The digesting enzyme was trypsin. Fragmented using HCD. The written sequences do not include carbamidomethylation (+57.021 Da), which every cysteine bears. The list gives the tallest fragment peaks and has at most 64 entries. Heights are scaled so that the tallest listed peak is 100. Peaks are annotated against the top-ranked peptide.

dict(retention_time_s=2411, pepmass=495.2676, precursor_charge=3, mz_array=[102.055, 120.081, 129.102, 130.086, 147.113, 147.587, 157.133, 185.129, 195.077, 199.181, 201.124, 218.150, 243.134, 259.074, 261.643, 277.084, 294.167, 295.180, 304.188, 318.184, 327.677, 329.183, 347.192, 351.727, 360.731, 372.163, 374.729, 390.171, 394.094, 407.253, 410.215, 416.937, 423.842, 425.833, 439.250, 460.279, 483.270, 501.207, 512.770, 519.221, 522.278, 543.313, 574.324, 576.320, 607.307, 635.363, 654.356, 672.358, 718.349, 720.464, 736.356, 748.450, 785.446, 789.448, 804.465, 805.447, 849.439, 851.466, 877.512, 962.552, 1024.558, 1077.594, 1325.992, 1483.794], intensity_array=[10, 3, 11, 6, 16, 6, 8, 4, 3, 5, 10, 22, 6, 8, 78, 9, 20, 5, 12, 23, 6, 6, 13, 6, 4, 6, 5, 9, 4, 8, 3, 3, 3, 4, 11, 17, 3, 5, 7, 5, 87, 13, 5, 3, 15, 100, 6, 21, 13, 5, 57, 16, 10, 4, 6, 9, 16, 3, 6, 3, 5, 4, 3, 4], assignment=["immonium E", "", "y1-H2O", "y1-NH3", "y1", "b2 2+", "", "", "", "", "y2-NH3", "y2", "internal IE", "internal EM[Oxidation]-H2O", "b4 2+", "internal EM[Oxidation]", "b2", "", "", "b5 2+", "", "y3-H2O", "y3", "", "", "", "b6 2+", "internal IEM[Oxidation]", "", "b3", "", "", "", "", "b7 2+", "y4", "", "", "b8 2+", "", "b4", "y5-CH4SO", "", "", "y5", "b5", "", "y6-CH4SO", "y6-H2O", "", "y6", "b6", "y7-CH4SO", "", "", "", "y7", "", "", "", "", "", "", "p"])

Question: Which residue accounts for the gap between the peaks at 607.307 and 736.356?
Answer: The distance between the peaks is 129.049, which fits the residue mass of glutamate (E), 129.043.

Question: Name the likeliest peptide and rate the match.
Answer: RHLDLIEM[Oxidation]LEAK (prob. 99%)

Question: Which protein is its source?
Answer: Structural maintenance of chromosomes protein 5 (SMC5, Q8IY18), residues 258 to 269.

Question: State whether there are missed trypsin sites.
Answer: 1, after R1.

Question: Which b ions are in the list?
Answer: b2, b3, b4, b5, b6, b7 and b8.